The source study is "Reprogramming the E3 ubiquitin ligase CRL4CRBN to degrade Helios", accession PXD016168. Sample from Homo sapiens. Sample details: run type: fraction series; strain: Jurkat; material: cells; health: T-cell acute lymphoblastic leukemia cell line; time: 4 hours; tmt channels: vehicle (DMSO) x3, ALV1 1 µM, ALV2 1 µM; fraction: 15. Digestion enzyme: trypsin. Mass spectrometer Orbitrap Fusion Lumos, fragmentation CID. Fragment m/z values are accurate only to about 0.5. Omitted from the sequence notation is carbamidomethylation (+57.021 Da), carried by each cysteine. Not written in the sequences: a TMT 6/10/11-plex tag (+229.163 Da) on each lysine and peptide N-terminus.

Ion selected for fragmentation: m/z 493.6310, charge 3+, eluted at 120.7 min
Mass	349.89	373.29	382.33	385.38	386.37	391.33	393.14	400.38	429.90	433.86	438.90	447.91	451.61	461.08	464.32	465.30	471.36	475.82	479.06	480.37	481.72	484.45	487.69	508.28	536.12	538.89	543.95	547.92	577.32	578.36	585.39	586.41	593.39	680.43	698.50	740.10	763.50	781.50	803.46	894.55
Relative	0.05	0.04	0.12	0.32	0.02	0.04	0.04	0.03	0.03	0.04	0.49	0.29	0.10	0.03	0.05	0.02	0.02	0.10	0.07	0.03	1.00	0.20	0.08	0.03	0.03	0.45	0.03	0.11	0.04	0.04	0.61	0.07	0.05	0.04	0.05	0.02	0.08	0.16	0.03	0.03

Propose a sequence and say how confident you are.
* TYVSTITVPLR	99%

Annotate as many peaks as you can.
y3 (385.38), y4 (484.45), y5 (585.39), y6 (698.50), y6++ (349.89), y7++ (400.38), b3 (593.39), b4 (680.43), b5 (781.50), b6 (894.55), b6++ (447.91), b8++ (547.92), b5-H2O (763.50), b5-H2O++ (382.33), b6-H2O++ (438.90), b8-H2O++ (538.89), y3 13C (386.37), y5 13C (586.41)

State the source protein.
E3 ubiquitin-protein ligase RNF6 (RNF6, Q9Y252), residues 455 to 465.

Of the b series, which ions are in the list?
b3, b4, b5, b6 and b8.

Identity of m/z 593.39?
Ion: b3. m/z: 593.39. Corresponds to the first 3 residues (TYV), charge 1+.